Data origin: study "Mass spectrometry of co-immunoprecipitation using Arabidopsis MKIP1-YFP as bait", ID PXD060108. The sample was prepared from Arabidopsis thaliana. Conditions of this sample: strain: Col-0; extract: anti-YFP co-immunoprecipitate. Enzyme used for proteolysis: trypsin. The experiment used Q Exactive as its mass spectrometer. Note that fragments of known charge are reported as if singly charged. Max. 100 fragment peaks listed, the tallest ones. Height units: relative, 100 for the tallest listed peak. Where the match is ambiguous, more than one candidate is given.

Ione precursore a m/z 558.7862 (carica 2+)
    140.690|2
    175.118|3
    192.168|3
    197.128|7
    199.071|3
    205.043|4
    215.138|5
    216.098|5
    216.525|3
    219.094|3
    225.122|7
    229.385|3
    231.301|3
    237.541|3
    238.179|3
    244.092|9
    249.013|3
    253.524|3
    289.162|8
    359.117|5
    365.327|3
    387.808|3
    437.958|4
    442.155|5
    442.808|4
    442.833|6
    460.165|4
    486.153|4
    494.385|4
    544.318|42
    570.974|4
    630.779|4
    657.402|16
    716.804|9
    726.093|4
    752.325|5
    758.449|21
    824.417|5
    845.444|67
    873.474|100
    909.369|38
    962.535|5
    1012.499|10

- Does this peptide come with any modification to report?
  No reportable modification.

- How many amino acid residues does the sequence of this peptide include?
  Length: 10 residues.

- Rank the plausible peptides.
  NEDTIAQGIR
Confidence in the match: 99%
Alternatives: nothing close

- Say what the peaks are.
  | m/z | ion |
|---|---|
| 175.118 | y1 |
| 544.318 | y5 |
| 657.402 | y6 |
| 758.449 | y7 |
| 873.474 | y8 |
| 244.092 | b2 |
| 359.117 | b3 |
| 460.165 | b4 |
| 442.155 | b4-H2O |
| 216.098 | a2 |
| 197.128 | int. TI-H2O |
| 215.138 | int. TI |